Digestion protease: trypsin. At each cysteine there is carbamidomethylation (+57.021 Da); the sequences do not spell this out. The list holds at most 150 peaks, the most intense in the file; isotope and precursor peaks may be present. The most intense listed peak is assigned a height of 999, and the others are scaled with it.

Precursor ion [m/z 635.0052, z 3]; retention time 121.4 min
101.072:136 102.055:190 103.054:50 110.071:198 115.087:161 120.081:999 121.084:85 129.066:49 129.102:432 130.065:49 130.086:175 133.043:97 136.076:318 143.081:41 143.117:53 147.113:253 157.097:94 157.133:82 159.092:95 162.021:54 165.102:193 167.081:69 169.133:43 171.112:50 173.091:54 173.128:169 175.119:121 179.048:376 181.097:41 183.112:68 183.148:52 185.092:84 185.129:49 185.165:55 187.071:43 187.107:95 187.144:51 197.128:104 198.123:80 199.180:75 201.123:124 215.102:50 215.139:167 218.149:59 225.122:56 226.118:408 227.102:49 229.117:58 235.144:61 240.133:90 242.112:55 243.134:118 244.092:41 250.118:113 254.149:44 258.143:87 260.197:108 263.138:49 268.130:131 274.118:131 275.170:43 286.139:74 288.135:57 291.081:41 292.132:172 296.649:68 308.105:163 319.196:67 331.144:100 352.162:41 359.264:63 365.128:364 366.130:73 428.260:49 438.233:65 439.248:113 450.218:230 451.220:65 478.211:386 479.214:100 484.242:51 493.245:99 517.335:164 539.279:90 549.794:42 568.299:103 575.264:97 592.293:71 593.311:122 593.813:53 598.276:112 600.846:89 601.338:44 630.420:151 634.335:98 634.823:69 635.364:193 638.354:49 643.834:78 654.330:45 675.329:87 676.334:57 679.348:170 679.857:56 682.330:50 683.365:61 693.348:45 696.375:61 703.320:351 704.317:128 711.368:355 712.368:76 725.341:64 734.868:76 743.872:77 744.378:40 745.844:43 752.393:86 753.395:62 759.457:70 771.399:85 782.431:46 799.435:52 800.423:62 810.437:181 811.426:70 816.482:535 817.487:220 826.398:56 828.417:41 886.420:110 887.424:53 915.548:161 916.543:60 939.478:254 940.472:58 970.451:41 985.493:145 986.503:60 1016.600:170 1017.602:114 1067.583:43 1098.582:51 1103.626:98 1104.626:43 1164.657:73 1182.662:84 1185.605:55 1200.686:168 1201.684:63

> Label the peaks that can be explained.
imm(Q) = 101.072, imm(E) = 102.055, imm(F) = 120.081, imm(F) iso1 = 121.084, y1-H2O = 129.102, y1-NH3 = 130.086, imm(C(cam)) = 133.043, y1 = 147.113, int TVG-H2O = 240.133, int TVG = 258.143, y2 = 260.197, int PST-H2O = 268.130, int PST = 286.139, b2 = 308.105, int CGL = 331.144, y3 = 359.264, b3 = 365.128, b3 iso1 = 366.130, a4 = 450.218, a4 iso1 = 451.220, b4 = 478.211, b4 iso1 = 479.214, y5 = 517.335, b5 = 575.264, y12 2+ = 600.846, y6 = 630.420, a6 = 675.329, a6 iso1 = 676.334, b6 = 703.320, b6 iso1 = 704.317, y7 = 759.457, y8 = 816.482, y8 iso1 = 817.487, y9 = 915.548, y9 iso1 = 916.543, b9-H2O = 970.451, y10 = 1016.600, y10 iso1 = 1017.602, y11 = 1103.626, y11 iso1 = 1104.626, y12-H2O = 1182.662, y12 = 1200.686, y12 iso1 = 1201.684

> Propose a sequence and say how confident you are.
FCGLPQPSTVGELGTVLK, probability 0.99